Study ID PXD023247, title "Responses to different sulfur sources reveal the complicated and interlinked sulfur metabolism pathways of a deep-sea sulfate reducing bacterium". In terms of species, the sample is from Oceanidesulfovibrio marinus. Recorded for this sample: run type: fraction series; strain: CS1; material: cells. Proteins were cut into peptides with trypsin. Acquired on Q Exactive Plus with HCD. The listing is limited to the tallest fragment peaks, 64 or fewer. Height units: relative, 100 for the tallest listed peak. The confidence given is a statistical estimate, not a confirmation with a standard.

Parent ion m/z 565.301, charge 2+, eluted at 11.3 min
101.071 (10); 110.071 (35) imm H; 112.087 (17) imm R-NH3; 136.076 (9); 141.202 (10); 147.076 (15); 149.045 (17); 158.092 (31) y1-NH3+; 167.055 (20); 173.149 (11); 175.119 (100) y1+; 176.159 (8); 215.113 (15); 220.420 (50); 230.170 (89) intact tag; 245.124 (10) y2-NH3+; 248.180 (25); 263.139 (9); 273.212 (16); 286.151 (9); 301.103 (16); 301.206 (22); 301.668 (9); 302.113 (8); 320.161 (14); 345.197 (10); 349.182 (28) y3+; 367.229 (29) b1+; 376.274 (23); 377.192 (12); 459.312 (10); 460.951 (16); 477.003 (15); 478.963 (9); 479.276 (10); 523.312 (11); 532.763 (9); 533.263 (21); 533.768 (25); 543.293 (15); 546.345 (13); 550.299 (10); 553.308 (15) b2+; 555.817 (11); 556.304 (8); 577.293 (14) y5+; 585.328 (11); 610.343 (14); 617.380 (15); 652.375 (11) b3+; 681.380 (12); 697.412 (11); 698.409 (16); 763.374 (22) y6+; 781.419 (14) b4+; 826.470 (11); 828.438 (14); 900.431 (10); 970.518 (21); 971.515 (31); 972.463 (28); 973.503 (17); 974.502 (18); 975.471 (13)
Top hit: [TMT6plex]-HWVESSR
Estimated probability: 0.95
Monoisotopic mass: 1128.5879 Da; Explained intensity: 35%; Neutral mass: 1128.587 Da; Residues the ladder does not order: none